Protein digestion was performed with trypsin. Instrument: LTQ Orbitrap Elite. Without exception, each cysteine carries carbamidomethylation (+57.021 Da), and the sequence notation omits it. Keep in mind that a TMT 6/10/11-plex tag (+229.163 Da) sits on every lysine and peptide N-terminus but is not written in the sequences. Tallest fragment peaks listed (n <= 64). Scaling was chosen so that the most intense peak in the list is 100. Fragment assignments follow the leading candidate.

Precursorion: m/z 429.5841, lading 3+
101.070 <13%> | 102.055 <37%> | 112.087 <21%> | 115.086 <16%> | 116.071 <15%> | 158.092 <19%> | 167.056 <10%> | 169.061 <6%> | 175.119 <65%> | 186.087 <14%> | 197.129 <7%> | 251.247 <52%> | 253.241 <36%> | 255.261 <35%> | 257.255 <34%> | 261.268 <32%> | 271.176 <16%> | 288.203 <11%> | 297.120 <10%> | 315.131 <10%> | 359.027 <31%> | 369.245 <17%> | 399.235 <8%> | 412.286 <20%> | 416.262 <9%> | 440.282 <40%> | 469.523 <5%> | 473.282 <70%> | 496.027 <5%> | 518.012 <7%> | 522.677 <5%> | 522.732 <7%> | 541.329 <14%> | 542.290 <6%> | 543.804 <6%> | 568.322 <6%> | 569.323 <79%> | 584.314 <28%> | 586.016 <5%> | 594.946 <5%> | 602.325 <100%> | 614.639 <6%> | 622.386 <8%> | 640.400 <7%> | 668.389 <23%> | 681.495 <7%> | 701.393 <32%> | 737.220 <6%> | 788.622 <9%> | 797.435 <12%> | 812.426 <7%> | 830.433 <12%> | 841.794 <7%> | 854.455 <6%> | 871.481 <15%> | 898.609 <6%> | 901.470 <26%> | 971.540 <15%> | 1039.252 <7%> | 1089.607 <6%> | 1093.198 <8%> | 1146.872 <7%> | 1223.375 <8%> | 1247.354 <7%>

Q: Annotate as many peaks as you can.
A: imm(Q) 101.070; imm(E) 102.055; imm(R-NH3) 112.087; y1-NH3 158.092; y1 175.119; internal-GQ 186.087; y2-NH3 271.176; y2 288.203; internal-EGQ-H2O 297.120; internal-EGQ 315.131; y3-NH3 399.235; y3 416.262; b2-NH3 440.282; y4 473.282; b3-NH3 569.323; y5-H2O 584.314; y5 602.325; b4-NH3 668.389; y6 701.393; b5-NH3 797.435; y7-H2O 812.426; y7 830.433; b6-NH3 854.455; b6 871.481; y8 901.470

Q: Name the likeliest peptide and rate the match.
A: RAEVEGQLR
Conf.: 99%
Other contenders: none in contention

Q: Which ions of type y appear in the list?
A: y1, y2, y3, y4, y5, y6, y7 and y8.

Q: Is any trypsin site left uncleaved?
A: 1: after R1.